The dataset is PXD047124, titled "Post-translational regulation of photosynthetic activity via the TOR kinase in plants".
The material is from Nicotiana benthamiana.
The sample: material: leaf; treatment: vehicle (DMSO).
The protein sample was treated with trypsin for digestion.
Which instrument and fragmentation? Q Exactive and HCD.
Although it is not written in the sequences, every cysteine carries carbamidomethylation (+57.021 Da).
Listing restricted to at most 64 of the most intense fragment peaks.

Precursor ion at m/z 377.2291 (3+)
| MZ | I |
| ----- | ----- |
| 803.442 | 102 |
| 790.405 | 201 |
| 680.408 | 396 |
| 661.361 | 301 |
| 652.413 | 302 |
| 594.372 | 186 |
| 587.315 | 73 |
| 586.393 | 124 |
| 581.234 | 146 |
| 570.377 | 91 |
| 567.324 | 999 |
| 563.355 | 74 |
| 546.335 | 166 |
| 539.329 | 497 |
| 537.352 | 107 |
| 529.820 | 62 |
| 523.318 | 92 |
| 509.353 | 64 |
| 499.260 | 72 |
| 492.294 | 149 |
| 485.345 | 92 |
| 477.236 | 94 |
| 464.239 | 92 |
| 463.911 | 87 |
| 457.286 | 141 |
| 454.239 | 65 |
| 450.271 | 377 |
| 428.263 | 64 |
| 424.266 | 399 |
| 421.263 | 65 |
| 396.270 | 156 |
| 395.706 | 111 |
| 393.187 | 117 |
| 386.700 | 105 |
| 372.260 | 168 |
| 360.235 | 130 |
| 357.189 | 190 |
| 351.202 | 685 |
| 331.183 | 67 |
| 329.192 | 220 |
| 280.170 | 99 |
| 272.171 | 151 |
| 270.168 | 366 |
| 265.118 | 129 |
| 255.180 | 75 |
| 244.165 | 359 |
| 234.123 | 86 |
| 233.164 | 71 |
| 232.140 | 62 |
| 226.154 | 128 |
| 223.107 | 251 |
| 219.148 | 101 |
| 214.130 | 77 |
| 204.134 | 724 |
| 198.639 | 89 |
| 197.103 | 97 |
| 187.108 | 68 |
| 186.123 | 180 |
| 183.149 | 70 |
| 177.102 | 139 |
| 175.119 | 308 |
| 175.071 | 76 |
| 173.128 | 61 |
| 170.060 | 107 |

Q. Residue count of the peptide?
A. It contains 10 residues.

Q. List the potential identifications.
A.
  AERPLIVFGK: very high

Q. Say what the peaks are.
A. 204.134 is y2; 351.202 is y3; 450.271 is y4; 563.355 is y5; 529.820 is y9++; 357.189 is b3; 454.239 is b4; 567.324 is b5; 680.408 is b6; 186.123 is y2-H2O; 187.108 is y2-NH3; 329.192 is a3; 539.329 is a5; 652.413 is a6

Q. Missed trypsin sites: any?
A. The peptide contains none.